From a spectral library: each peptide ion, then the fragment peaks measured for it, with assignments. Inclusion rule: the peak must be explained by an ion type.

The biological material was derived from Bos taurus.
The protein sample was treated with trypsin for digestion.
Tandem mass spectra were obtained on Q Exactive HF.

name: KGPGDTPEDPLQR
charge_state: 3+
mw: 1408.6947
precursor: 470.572
msms:
- [101.071, 95, "immonium Q"]
- [102.055, 173, "immonium E"]
- [175.119, 268, "y1+"]
- [199.108, 134, "int TP"]
- [227.102, 162, "int PE"]
- [257.160, 468, "y4++"]
- [303.178, 168, "y2+"]
- [342.129, 139, "int PED"]
- [416.261, 171, "y3+"]
- [418.714, 127, "y7-H2O++"]
- [455.224, 145, "b5+"]
- [513.313, 1000, "y4+"]
- [538.257, 122, "b6-H2O+"]
- [556.272, 535, "b6+"]
- [628.336, 191, "y5+"]
- [757.380, 115, "y6+"]
Reliability: 0.99

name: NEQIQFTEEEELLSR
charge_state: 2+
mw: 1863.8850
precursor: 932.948
msms:
- [175.118, 151, "y1+"]
- [216.098, 167, "a2+"]
- [226.085, 102, "b2-H2O+"]
- [244.093, 316, "b2+"]
- [262.151, 258, "y2+"]
- [372.151, 1000, "b3+"]
- [457.241, 112, "a4+"]
- [485.238, 268, "b4+"]
- [617.356, 109, "y5+"]
- [746.405, 171, "y6+"]
- [875.452, 144, "y7+"]
- [1004.485, 267, "y8+"]
- [1105.532, 707, "y9+"]
- [1252.595, 954, "y10+"]
- [1362.630, 149, "y11-H2O+"]
- [1363.654, 261, "y11-NH3+"]
- [1380.664, 822, "y11+"]
- [1493.741, 407, "y12+"]
Reliability: 0.99